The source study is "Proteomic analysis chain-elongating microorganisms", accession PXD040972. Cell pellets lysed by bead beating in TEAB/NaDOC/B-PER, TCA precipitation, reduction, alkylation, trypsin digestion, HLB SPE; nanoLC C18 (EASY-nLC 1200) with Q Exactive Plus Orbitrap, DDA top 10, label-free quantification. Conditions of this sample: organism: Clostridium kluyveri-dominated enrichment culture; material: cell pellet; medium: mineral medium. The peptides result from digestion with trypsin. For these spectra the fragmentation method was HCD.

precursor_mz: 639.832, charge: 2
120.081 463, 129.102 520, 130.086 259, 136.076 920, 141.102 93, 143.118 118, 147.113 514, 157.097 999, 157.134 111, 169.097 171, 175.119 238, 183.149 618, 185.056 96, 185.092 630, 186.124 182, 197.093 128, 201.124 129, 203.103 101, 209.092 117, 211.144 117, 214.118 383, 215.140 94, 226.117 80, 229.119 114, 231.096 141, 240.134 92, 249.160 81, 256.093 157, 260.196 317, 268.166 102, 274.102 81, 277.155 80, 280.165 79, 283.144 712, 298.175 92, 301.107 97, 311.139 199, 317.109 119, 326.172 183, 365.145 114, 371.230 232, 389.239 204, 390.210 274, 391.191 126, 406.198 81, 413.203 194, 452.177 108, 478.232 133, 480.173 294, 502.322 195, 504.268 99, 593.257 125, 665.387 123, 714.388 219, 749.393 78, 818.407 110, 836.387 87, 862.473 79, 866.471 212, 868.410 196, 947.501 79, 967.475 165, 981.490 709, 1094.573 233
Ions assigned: 129.10 y1-H2O+; 130.09 y1-NH3+; 136.08 imm Y; 147.11 y1+; 157.10 a2+; 183.15 internal PI-CO; 185.09 b2+; 201.12 internal ID-CO; 211.14 internal PI; 229.12 internal ID; 249.16 internal YI-CO; 260.20 y2+; 277.16 internal YI; 280.17 b3-H2O+; 298.18 b3+; 317.11 internal DSN; 326.17 internal PID; 365.15 internal SNY; 371.23 y3-H2O+; 389.24 y3+; 406.20 internal YIE; 413.20 b4+; 478.23 internal SNYI; 480.17 internal DSNY; 502.32 y4+; 665.39 y5+; 981.49 y8+; 1094.57 y9+
Peptide call: SPIDSNYIEIK
How sure: very high
PTMs: none
Calculated monoisotopic mass: 1277.6503 Da
Matched intensity: 58%
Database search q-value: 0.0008
Neutral mass: 1277.649 Da